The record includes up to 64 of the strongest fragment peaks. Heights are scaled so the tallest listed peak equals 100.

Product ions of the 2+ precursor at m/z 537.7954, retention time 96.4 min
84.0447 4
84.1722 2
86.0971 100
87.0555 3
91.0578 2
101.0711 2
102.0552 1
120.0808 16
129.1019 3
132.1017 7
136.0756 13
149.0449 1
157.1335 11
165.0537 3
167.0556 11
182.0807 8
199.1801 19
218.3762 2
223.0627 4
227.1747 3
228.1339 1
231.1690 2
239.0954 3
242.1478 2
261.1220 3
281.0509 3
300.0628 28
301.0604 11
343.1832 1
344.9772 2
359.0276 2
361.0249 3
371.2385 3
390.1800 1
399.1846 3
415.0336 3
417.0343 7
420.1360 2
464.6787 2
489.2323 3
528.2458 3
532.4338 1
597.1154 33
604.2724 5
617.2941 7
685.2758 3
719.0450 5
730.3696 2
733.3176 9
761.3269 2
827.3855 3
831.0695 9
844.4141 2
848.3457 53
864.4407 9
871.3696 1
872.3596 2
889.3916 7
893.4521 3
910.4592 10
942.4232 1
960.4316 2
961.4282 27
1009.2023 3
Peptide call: PYLDQINVI
Est. probability: 95%
Also possible: n/a
Source protein: Biogenesis of lysosome-related organelles complex 1 subunit 2 (BLOC1S2, Q6QNY1)
Protein positions: 103-111
Species: Homo sapiens
Observed mass: 1073.576 Da
Order not fixed by the main ion series: P1-Y2, L3-D4
Ions assigned: 84.04 -> Q-NH3 immonium; 86.10 -> L/I immonium; 87.06 -> N immonium; 101.07 -> Q immonium; 132.10 -> y(1); 136.08 -> Y immonium; 231.17 -> y(2); 261.12 -> b(2); 489.23 -> b(4); 617.29 -> b(5); 730.37 -> b(6); 827.39 -> b(7)-NH3; 844.41 -> b(7)

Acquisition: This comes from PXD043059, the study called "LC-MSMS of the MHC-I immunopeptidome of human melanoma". Species of origin: Homo sapiens. Recorded for this sample: extract: MHC class I immunoprecipitated peptides. Digestion protocol: none (no protease). Mass spectrometer: orbitrap.